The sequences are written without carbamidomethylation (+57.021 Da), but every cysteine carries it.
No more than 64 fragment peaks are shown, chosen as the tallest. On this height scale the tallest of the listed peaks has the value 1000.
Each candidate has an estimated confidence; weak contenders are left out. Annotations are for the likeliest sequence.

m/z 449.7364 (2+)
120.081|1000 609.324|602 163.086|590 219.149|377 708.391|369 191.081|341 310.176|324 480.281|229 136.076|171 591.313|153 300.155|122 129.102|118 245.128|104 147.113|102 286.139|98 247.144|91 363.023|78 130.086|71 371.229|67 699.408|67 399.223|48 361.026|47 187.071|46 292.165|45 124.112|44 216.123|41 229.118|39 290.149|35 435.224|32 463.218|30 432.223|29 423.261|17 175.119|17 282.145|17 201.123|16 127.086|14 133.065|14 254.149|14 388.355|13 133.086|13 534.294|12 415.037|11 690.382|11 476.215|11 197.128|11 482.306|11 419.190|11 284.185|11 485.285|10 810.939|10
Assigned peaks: 120.081 Imm-F, 129.102 y1-H2O+, 130.086 y1-NH3+, 136.076 Imm-Y, 147.113 y1+, 163.086 a1+, 187.071 internal EG, 191.081 b1+, 201.123 internal VE-CO, 229.118 internal VE, 282.145 internal EGL-H2O, 286.139 internal VEG, 290.149 b2+, 292.165 y2-H2O+, 300.155 internal EGL, 310.176 y2+, 399.223 internal VEGL, 419.190 b3+, 423.261 y3+, 463.218 internal EGLY, 476.215 b4+, 480.281 y4+, 591.313 y5-H2O+, 609.324 y5+, 690.382 y6-H2O+, 708.391 y6+
Match: (+43.01)-FVEGLYK
Assignment confidence: fairly confident
Molecular formula: C43H63N9O12
Share of listed intensity explained: 80%
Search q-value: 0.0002
Order not shown by the fragments: none

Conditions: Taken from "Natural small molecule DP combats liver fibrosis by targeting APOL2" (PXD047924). Origin (species): Homo sapiens. Digested with trypsin. Note that the data were acquired on Q Exactive with HCD fragmentation.